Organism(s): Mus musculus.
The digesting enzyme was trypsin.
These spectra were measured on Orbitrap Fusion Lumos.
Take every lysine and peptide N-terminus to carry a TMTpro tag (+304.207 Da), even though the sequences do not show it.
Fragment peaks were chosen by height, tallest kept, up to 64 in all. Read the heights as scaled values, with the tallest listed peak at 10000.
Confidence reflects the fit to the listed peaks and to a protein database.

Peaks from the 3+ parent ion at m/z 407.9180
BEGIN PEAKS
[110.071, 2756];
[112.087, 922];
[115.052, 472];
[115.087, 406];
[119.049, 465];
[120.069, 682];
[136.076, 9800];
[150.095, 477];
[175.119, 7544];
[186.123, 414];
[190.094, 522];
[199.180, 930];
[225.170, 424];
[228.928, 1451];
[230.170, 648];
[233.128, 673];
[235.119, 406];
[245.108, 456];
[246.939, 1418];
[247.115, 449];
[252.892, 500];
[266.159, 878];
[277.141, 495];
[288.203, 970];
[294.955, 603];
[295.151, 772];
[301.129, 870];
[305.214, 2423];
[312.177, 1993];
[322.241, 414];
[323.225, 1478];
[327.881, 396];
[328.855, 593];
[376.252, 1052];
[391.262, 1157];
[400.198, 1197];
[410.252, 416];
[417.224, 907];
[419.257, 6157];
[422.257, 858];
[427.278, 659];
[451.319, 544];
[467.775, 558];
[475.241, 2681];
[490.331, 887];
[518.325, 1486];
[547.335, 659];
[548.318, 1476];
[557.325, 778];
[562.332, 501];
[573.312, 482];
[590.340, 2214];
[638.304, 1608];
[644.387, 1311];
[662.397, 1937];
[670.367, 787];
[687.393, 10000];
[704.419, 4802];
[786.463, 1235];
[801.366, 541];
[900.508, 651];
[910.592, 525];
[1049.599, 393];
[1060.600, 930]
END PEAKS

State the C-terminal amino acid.
R, arginine.

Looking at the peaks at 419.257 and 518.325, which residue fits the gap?
The interval measures 99.068 and matches valine (V), residue mass 99.068.

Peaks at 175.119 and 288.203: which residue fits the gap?
For a gap of 113.084, the match is leucine or isoleucine (L/I), with residue mass 113.084.

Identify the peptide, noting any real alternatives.
NVPYRIR
ID confidence: very likely, 85%
Runners-up: none

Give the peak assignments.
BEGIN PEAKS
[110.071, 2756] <?>;
[112.087, 922] <immonium R-NH3>;
[115.052, 472] <?>;
[115.087, 406] <?>;
[119.049, 465] <?>;
[120.069, 682] <?>;
[136.076, 9800] <immonium Y>;
[150.095, 477] <?>;
[175.119, 7544] <y(1)>;
[186.123, 414] <?>;
[190.094, 522] <?>;
[199.180, 930] <?>;
[225.170, 424] <?>;
[228.928, 1451] <?>;
[230.170, 648] <?>;
[233.128, 673] <?>;
[235.119, 406] <?>;
[245.108, 456] <?>;
[246.939, 1418] <?>;
[247.115, 449] <?>;
[252.892, 500] <?>;
[266.159, 878] <?>;
[277.141, 495] <?>;
[288.203, 970] <y(2)>;
[294.955, 603] <?>;
[295.151, 772] <?>;
[301.129, 870] <?>;
[305.214, 2423] <intact tag>;
[312.177, 1993] <?>;
[322.241, 414] <?>;
[323.225, 1478] <?>;
[327.881, 396] <?>;
[328.855, 593] <?>;
[376.252, 1052] <?>;
[391.262, 1157] <a(1)>;
[400.198, 1197] <?>;
[410.252, 416] <?>;
[417.224, 907] <internal PYR>;
[419.257, 6157] <b(1)>;
[422.257, 858] <?>;
[427.278, 659] <y(3)-NH3>;
[451.319, 544] <?>;
[467.775, 558] <b(5)++>;
[475.241, 2681] <?>;
[490.331, 887] <a(2)>;
[518.325, 1486] <b(2)>;
[547.335, 659] <?>;
[548.318, 1476] <?>;
[557.325, 778] <?>;
[562.332, 501] <?>;
[573.312, 482] <?>;
[590.340, 2214] <y(4)-NH3>;
[638.304, 1608] <?>;
[644.387, 1311] <?>;
[662.397, 1937] <?>;
[670.367, 787] <?>;
[687.393, 10000] <y(5)-NH3>;
[704.419, 4802] <y(5)>;
[786.463, 1235] <y(6)-NH3>;
[801.366, 541] <?>;
[900.508, 651] <?>;
[910.592, 525] <?>;
[1049.599, 393] <?>;
[1060.600, 930] <?>
END PEAKS

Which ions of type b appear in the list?
b1, b2 and b5.

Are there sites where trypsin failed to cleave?
1, after R5.